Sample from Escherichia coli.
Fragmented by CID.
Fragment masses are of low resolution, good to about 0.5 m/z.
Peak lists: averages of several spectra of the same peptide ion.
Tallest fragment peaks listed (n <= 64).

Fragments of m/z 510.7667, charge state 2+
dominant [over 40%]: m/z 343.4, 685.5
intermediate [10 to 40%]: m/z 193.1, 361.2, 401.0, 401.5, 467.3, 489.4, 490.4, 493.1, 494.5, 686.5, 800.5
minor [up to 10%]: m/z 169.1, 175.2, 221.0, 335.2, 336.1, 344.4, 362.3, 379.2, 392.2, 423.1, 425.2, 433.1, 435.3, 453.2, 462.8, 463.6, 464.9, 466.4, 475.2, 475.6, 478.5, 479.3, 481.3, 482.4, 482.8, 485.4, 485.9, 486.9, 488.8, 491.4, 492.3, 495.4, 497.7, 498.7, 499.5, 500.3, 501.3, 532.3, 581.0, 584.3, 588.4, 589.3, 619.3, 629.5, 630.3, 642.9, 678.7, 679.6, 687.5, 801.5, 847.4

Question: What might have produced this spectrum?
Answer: GYDPVKWR
P(correct): 99%

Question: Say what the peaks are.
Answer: y(1) at 175.2 | a(2) at 193.1 | b(2) at 221.0 | b(3) at 336.1 | y(5)(2+) at 343.4 | y(2) at 361.2 | y(2) isotope at 362.3 | y(6)(2+) at 401.0 | b(4) at 433.1 | y(3) at 489.4 | b(5) at 532.3 | y(4) at 588.4 | y(4) isotope at 589.3 | y(5) at 685.5 | y(5) isotope at 686.5 | y(6) at 800.5 | y(6) isotope at 801.5

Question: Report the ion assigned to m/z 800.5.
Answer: m/z 800.5 = y(6); the last 6 residues (DPVKWR), charge 1+.

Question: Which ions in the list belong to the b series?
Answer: b2, b3, b4 and b5.

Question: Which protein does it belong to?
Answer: Maltodextrin phosphorylase (malP, P00490), residues 691 to 698.